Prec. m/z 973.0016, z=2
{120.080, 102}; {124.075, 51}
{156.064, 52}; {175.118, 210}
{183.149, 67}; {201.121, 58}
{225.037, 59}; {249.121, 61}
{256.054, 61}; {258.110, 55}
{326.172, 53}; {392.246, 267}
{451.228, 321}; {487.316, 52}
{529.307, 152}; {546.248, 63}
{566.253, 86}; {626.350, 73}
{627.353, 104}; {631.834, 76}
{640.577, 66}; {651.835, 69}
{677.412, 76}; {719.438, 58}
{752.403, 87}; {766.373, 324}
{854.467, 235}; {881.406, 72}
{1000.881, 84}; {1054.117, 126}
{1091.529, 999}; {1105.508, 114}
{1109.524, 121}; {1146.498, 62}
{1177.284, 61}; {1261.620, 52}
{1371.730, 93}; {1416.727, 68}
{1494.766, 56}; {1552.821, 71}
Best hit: [+304.2071]-SHPLDPIDTVDFER
Chance of being right: 99%
Mods: a TMTpro tag on the N-terminus
Formula: C80[13C]7H134N20[15N]2O28
Explained intensity: 63%
Bond coverage: 9 of 13
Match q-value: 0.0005
Protein: Glutamine--tRNA ligase (QARS1, P47897)
Position in protein: 96-109
Organism: Homo sapiens
Neutral mass: 1943.989 Da
Order not shown by the fragments: L4-D5, P6-I7, T9-V10, F12-E13
Peak labels:
ion	m/z
immonium F	120.080
y(1)	175.118
internal TV	201.121
internal PLD	326.172
b(1)	392.246
y(3)	451.228
b(2)	529.307
y(4)	566.253
b(3)	626.350
b(9)-H2O^2+	631.834
y(6)	766.373
b(5)	854.467
y(7)	881.406
y(9)	1091.529
b(11)	1494.766

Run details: organism=Homo sapiens. The protein sample was treated with trypsin for digestion. Spectra were acquired by HCD fragmentation; the instrument was Orbitrap Astral.